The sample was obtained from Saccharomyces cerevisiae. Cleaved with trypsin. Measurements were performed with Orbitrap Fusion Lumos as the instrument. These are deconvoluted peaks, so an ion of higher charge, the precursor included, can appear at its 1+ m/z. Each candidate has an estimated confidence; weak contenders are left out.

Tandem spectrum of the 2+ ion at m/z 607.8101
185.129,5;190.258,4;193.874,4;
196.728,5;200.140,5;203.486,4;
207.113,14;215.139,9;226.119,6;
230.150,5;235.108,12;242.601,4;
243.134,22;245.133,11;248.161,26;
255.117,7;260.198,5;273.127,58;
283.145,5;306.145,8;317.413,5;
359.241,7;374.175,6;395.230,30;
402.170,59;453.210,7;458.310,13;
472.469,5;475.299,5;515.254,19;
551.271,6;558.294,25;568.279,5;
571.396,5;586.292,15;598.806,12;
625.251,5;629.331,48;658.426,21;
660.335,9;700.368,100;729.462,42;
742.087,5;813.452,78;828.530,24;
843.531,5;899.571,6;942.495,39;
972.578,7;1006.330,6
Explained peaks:
- y2 +TK, 248.161
- y3 +F, 395.230
- y4 +Y, 558.294
- y5 +A, 629.331
- y6 +A, 700.368
- y7 +L, 813.452
- y8 +E, 942.495
- b2 +[Formyl]-ML, 273.127
- b3 +E, 402.170
- b4 +L, 515.254
- b5 +A, 586.292
- y2-H2O, 230.150
- b2-H2O, 255.117
- b5-H2O, 568.279
- a2, 245.133
- a3, 374.175
- precursor-H2O^2, 598.806
- internal LA, 185.129
- internal AY-CO, 207.113
- internal LE-CO, 215.139
- internal AY, 235.108
- internal LE, 243.134
- internal AAY, 306.145
Candidate: [Formyl]-MLELAAYFTK
How sure: moderate
Measured neutral mass: 1213.606 Da